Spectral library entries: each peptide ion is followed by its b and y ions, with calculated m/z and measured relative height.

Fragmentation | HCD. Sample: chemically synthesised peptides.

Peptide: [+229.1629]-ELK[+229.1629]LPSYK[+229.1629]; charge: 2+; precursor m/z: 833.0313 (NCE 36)
359.213 290 b1
376.276 320 y1
471.823 60 b4++
472.297 140 b2
539.339 150 y2
563.865 30 b6++
597.387 80 y6++
626.371 70 y3
645.397 20 b7++
653.929 300 y7++
723.424 999 y4
829.555 709 b3
836.508 320 y5
942.639 629 b4
1039.692 30 b5
1126.724 70 b6
1193.766 100 y6
1289.787 40 b7
1306.850 110 y7

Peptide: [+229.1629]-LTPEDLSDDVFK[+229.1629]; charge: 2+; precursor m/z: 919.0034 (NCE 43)
343.254 999 b1
376.276 599 y1
444.302 539 b2
523.344 440 y2
622.413 380 y3
670.397 50 b4
737.440 250 y4
785.424 390 b5
852.466 70 y5
898.508 50 b6
939.498 140 y6
1052.583 90 y7
1100.567 60 b8
1215.594 110 b9
1393.705 70 y10

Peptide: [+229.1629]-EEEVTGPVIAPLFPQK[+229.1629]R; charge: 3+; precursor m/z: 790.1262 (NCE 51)
175.119 150 y1
359.213 360 b1
379.248 20 y4++
488.255 450 b2
532.377 30 y2
617.298 999 b3
716.366 250 b4
757.488 70 y4
817.414 140 b5
874.436 280 b6
904.557 20 y5
971.488 20 b7
1070.557 20 b8
1114.693 30 y7
1185.731 10 y8

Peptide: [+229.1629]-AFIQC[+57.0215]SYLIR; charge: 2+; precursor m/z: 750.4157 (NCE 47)
175.119 819 y1
288.203 100 y2
301.207 819 b1
401.287 70 y3
448.276 999 b2
561.360 639 b3
564.350 50 y4
651.382 70 y5
689.418 330 b4
811.413 40 y6
849.449 110 b5
936.481 110 b6
939.472 40 y7
1052.556 20 y8
1099.544 20 b7
1199.624 20 y9

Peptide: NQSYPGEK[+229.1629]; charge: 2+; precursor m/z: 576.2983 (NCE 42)
243.109 380 b2
330.141 110 b3
330.200 80 y4++
376.276 240 y1
505.318 70 y2
562.340 200 y3
659.393 999 y4
822.456 60 y5
909.488 80 y6

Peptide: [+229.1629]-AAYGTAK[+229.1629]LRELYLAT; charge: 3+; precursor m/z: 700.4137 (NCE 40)
120.066 777 y1
191.103 402 y2
301.207 999 b1
372.244 888 b2
535.308 389 b3
561.340 902 b7++
592.329 291 b4
617.882 430 b8++
693.377 194 b5
695.932 42 b9++
703.932 69 y10++
760.453 222 b10++
764.414 97 b6
782.967 83 y12++
816.995 319 b11++
864.498 139 y13++
865.478 83 y7
898.527 527 b12++
900.017 153 y14++
955.069 97 b13++
978.562 69 y8
990.588 42 b14++
1406.857 42 y10
1564.926 42 y12

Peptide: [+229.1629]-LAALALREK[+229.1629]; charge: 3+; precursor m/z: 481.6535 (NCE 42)
253.163 70 y2++
331.213 40 y3++
343.254 310 b1
376.276 400 y1
387.755 20 y4++
414.291 440 b2
423.274 30 y5++
469.821 60 b7++
479.816 50 y6++
485.328 999 b3
505.318 460 y2
515.335 50 y7++
534.342 10 b8++
550.853 140 y8++
598.413 599 b4
661.419 10 y3
669.450 360 b5
774.503 10 y4
782.534 50 b6
845.541 30 y5
958.625 20 y6
1029.662 20 y7
1100.699 30 y8

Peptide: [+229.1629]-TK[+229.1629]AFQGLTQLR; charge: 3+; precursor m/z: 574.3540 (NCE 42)
175.119 999 y1
288.203 140 y2
344.742 250 b2++
380.260 360 b3++
416.262 100 y3
453.794 350 b4++
517.309 160 y4
517.824 340 b5++
546.334 919 b6++
602.876 250 b7++
630.393 70 y5
653.400 250 b8++
687.415 280 y6
695.922 100 y10++
717.429 60 b9++
759.513 50 b3
773.971 90 b10++
815.473 160 y7
962.542 110 y8
1033.579 110 y9
1390.837 30 y10

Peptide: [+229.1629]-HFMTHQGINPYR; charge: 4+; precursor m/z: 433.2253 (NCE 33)
175.119 330 y1
184.118 100 b1++
218.121 330 y3++
257.652 60 b2++
275.143 10 y4++
295.153 40 b5+++
328.839 50 y8+++
337.839 260 b6+++
338.182 370 y2
356.846 509 b7+++
367.229 450 b1
373.696 30 b4++
432.555 20 b9+++
435.235 999 y3
442.226 320 b5++
492.754 70 y8++
506.255 330 b6++
514.298 170 b2
534.766 739 b7++
543.278 10 y9++
549.278 410 y4
591.308 60 b8++
608.798 10 y10++
645.338 140 b3
648.329 60 b9++
662.362 70 y5
719.383 110 y6
746.386 230 b4
847.442 30 y7
883.445 50 b5

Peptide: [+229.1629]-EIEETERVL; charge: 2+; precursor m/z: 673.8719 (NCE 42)
132.102 100 y1
231.170 250 y2
359.213 999 b1
387.271 440 y3
472.297 529 b2
516.314 100 y4
558.790 260 b7++
601.339 829 b3
730.382 639 b4
746.404 210 y6
831.430 350 b5
875.447 190 y7
960.472 280 b6
988.531 240 y8

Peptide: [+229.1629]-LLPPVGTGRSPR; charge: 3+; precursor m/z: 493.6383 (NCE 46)
175.119 110 y1
272.172 70 y2
343.254 500 b1
359.204 50 y3
415.236 10 y8++
456.338 999 b2
463.762 120 y9++
512.288 150 y10++
553.391 10 b3
568.830 20 y11++
572.326 10 y5
673.374 30 y6
730.395 30 y7
829.464 20 y8
926.517 50 y9
1023.569 20 y10

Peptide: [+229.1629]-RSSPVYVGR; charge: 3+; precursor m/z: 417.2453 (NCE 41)
175.119 819 y1
193.639 330 b1++
232.140 320 y2
237.155 140 b2++
280.671 150 b3++
329.198 150 b4++
331.209 500 y3
345.700 20 y6++
378.732 350 b5++
386.271 50 b1
460.264 110 b6++
473.303 30 b2
494.272 999 y4
560.335 50 b3
593.341 310 y5
657.388 40 b4
690.393 260 y6
756.457 180 b5
777.425 70 y7
864.457 110 y8
919.520 30 b6

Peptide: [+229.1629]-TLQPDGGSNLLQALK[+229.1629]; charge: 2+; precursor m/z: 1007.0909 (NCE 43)
331.218 999 b1
376.276 509 y1
444.302 539 b2
489.360 180 y2
560.397 160 y3
572.361 539 b3
669.413 10 b4
688.456 80 y4
784.440 140 b5
785.444 30 y13++
801.540 60 y5
841.462 40 b6
898.483 40 b7
914.624 20 y6
985.515 30 b8
1099.558 130 b9
1212.642 40 b10
1229.741 10 y10
1325.726 10 b11
1441.821 10 y12

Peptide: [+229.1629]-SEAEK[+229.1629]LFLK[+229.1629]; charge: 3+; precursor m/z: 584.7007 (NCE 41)
317.202 340 b1
376.276 999 y1
446.245 639 b2
489.360 639 y2
502.295 509 b5++
517.282 340 b3
553.889 260 y5++
558.837 500 b6++
632.371 629 b7++
636.428 839 y3
646.325 659 b4
653.929 240 y7++
688.913 190 b8++
718.450 120 y8++
749.512 470 y4
1003.582 100 b5
1116.667 70 b6
1263.735 40 b7